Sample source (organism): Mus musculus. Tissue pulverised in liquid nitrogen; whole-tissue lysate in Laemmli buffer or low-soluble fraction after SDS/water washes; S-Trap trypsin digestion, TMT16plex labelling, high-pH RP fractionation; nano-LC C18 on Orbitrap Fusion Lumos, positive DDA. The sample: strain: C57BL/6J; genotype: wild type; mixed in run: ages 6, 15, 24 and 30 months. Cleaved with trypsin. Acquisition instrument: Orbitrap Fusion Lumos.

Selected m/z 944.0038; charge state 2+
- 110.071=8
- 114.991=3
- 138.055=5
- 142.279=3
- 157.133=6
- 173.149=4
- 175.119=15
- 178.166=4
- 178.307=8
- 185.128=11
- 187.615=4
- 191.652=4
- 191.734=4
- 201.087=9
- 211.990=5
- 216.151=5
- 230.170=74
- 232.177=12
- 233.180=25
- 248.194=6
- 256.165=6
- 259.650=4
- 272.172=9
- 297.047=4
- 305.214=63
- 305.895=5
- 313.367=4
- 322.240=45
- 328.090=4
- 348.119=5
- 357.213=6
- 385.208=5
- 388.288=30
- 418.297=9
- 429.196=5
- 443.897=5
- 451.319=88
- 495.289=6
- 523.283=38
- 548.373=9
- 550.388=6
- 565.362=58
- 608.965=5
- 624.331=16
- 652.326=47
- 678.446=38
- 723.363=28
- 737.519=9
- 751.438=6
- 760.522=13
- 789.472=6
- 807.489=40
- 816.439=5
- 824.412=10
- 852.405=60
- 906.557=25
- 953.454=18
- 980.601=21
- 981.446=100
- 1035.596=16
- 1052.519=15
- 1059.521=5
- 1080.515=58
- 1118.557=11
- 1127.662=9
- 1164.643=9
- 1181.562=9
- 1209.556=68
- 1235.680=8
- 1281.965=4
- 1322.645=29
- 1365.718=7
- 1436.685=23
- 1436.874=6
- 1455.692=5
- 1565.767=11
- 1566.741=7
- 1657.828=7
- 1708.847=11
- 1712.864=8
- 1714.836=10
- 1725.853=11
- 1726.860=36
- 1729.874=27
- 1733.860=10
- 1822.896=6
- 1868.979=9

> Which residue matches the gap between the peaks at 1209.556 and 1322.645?
Peak-to-peak difference 113.089; matches leucine or isoleucine (L/I), residue mass 113.084.

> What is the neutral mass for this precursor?
Take the m/z, subtract 1.00728, multiply what remains by 2, and you get 1885.993 Da.

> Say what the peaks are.
451.319: y1+; 565.362: y2+; 678.446: y3+; 807.489: y4+; 906.557: y5+; 1035.596: y6+; 1164.643: y7+; 1235.680: y8+; 523.283: b1+; 652.326: b2+; 723.363: b3+; 852.405: b4+; 981.446: b5+; 1080.515: b6+; 1209.556: b7+; 1322.645: b8+; 1436.685: b9+; 789.472: y4-H2O+; 495.289: a1+; 624.331: a2+; 824.412: a4+; 953.454: a5+; 1052.519: a6+; 1181.562: a7+; 201.087: int EA; 429.196: int AEEV; 305.214: intact tag

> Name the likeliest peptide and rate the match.
(tmtpro)-W(diox)EAEEVELNK(tmtpro)
How sure: 0.90
Next best: none

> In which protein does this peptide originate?
Cysteine--tRNA ligase, cytoplasmic (Cars1, Q9ER72), residues 566 to 575.

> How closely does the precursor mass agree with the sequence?
Calculation gives m/z 944.0032, hence an error of +0.6 ppm.